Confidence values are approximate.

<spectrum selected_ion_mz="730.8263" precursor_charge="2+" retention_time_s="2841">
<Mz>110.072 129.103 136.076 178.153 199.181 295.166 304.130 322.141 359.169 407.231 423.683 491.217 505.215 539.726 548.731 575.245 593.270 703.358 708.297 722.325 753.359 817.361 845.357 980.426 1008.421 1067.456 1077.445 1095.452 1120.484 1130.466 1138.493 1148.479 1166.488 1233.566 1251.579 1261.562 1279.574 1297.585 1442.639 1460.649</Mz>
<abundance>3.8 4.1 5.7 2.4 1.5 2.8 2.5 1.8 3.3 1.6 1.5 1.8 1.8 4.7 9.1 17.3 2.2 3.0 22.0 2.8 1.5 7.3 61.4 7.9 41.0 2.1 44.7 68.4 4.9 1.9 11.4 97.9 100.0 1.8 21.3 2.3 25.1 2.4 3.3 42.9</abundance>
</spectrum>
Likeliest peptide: RSDAYDHYSAIY (99%)
Mods: none | Elemental formula: C65H89N17O22 | Bond coverage: 8 of 11 | From protein: Serine/threonine-protein kinase SIK3 (SIK3, Q9Y2K2) | Neutral mass: 1459.638 Da
Explained peaks: 110.072 imm H; 136.076 imm Y; 295.166 y2; 304.130 int(YSA-18); 322.141 int(YSA); 359.169 b3; 593.270 b5; 708.297 b6; 753.359 y6; 817.361 a7; 845.357 b7; 980.426 a8; 1008.421 b8; 1067.456 a9; 1077.445 b9-18; 1095.452 b9; 1138.493 a10; 1148.479 b10-18; 1166.488 b10; 1251.579 a11; 1261.562 b11-18; 1279.574 b11; 1460.649 precursor

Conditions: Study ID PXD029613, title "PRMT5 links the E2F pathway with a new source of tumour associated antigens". The sample under study is from Homo sapiens. Experimental condition: strain: HCT116; material: colon cancer cells. Prep note: protease digestion skipped. Instrument used: Orbitrap Fusion Lumos.